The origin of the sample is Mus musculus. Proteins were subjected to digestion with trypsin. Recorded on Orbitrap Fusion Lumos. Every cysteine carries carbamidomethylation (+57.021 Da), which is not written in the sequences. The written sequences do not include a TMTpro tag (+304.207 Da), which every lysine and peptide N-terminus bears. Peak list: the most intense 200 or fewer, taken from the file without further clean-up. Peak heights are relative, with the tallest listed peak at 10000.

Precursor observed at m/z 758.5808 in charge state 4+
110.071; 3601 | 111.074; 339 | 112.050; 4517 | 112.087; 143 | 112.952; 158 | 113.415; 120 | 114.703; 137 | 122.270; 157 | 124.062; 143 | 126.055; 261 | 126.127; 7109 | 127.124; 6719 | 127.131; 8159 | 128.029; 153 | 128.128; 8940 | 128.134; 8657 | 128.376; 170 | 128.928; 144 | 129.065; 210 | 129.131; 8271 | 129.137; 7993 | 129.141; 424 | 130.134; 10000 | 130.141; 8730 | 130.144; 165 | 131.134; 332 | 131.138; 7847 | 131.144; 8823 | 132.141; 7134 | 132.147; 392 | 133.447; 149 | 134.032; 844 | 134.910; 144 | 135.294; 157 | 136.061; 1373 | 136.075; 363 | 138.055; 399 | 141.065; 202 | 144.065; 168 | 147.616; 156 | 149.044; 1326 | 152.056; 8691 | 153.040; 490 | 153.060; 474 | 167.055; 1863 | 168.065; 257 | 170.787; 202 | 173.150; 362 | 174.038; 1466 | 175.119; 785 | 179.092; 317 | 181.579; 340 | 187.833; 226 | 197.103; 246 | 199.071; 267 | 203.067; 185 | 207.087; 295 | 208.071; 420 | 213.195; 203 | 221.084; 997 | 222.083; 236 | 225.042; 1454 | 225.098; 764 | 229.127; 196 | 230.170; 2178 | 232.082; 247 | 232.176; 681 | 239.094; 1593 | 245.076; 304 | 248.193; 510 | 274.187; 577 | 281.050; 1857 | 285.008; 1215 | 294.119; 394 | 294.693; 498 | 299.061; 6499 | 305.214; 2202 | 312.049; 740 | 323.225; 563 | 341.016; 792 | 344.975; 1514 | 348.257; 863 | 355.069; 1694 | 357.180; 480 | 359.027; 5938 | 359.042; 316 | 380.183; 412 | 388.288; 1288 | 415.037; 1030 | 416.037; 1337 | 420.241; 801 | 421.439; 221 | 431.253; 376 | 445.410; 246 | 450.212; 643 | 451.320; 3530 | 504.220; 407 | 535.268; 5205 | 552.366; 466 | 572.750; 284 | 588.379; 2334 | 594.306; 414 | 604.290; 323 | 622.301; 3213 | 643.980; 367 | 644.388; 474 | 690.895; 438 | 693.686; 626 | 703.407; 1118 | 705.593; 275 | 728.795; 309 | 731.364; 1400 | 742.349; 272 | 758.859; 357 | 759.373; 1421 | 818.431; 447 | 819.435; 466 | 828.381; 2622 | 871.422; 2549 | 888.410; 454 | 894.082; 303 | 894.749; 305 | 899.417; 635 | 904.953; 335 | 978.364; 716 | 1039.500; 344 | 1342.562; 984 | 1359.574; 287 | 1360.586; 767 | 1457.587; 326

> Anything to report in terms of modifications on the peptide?
Yes; phosphorylation on S5 and phosphorylation on S9.

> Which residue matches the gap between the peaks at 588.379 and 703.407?
The residue mass of aspartate (D) is 115.027, which matches the gap of 115.028.

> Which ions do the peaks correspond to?
110.07 [H immonium], 111.07 [H immonium M+1], 126.13 [reporter], 127.12 [reporter], 127.13 [reporter], 128.13 [reporter], 128.13 [reporter], 129.13 [reporter], 129.14 [reporter], 129.14 [reporter], 130.13 [reporter], 130.14 [reporter], 130.14 [reporter], 131.13 [reporter], 131.14 [reporter], 131.14 [reporter], 132.14 [reporter], 132.15 [reporter], 294.69 [y2++], 305.21 [intact tag], 380.18 [b4++], 420.24 [b1], 450.21 [b6-H3PO4++], 451.32 [y1], 535.27 [b2], 588.38 [y2], 594.31 [a3], 604.29 [b3-H2O], 622.30 [b3], 703.41 [y3], 818.43 [y4], 819.44 [y4 M+1], 828.38 [b5-H3PO4], 899.42 [b6-H3PO4]

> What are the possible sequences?
1) DDSHS(+79.97)AEDS(+79.97)EDEKDDHK, 0.99